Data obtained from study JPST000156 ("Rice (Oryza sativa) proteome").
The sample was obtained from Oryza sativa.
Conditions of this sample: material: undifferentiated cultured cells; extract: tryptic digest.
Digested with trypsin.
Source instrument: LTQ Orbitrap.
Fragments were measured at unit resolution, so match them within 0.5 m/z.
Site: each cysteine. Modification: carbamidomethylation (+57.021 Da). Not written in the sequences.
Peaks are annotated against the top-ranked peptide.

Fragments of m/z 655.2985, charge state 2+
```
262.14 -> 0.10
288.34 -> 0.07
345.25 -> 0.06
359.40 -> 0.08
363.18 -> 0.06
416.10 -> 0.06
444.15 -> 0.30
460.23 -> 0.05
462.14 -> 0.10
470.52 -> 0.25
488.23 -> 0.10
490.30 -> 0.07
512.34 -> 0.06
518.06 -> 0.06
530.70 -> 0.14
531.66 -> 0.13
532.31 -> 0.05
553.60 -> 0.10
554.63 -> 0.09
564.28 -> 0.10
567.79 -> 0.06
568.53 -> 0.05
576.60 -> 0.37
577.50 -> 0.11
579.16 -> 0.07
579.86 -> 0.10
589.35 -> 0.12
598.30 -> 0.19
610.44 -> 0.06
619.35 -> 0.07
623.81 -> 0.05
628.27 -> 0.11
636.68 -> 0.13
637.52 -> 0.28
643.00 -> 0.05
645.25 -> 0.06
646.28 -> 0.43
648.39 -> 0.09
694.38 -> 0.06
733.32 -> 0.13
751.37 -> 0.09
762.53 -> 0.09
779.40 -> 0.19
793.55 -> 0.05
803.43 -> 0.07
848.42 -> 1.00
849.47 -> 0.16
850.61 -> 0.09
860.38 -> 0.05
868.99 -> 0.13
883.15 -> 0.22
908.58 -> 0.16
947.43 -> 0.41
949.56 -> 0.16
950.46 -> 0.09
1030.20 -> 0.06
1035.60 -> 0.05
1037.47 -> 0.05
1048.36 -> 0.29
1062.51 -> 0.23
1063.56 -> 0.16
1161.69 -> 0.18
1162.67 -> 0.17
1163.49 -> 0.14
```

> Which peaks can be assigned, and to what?
490.30  y4
619.35  y5 +E
733.32  y6 +N
848.42  y7 +D
947.43  y8 +V
598.30  y10++ +FT
363.18  b4
462.14  b5 +V
1163.49  b11
345.25  b4-H2O
444.15  b5-H2O
803.43  b8-NH3
262.14  y2 or b3
1048.36  b10 or y9
646.28  precursor-H2O++
849.47  y7 13C

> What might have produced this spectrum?
GGFTVDNEDIDK [0.99]

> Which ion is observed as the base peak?
m/z 848.42 is assigned as y7, that is, the last 7 residues (DNEDIDK), charge 1+.

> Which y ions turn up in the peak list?
y4, y5, y6, y7, y8 and y10.